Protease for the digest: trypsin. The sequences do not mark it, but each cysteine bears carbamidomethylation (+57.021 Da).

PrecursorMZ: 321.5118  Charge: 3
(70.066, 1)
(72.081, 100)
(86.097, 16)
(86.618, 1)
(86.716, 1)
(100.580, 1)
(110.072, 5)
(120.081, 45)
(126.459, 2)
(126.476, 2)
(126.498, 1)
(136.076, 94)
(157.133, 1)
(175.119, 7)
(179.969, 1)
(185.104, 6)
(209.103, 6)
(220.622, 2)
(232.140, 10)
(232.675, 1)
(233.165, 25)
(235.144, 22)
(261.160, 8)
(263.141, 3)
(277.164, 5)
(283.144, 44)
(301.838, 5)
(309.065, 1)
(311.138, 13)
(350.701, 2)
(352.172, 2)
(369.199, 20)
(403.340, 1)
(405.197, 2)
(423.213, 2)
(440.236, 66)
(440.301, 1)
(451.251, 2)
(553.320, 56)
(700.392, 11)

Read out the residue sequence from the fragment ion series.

The precursor's neutral mass is 961.514 Da, given m/z 321.5118 and charge 3+.

y ladder from the C-terminus, baseline water + proton = 19.018:
y1 175.119: +156.101 = R
y2 232.140: +57.021 = G
y3 369.199: +137.059 = H
y4 440.236: +71.037 = A
y5 553.320: +113.084 = L/I
y6 700.392: +147.072 = F
Remainder from the last y ion to MH+: 262.13 = a gap (could be V + Y, in either order)

Together the steps give [262.13 Da]FLAHGR, with each open stretch written as its mass. I and L are not distinguished.

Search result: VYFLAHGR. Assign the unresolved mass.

VY weighs 262.132, for the gap of 262.13.
The peptide's calculated mass is 961.513 Da.

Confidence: almost certain
Ions assigned: imm V at 72.08, imm Y at 136.08, y4 at 440.24, y5 at 553.32, imm F at 120.08, YF-CO internal at 283.14, FL-CO internal at 233.17, a2 at 235.14, y3 at 369.20, imm L/I at 86.10, YF internal at 311.14, y6 at 700.39, y2 at 232.14, FL internal at 261.16, y1 at 175.12, AH internal at 209.10, y3++ at 185.10, y5++ at 277.16, imm H at 110.07, b2 at 263.14, y6++ at 350.70, y3-NH3 at 352.17, y4++ at 220.62, y4-NH3 at 423.21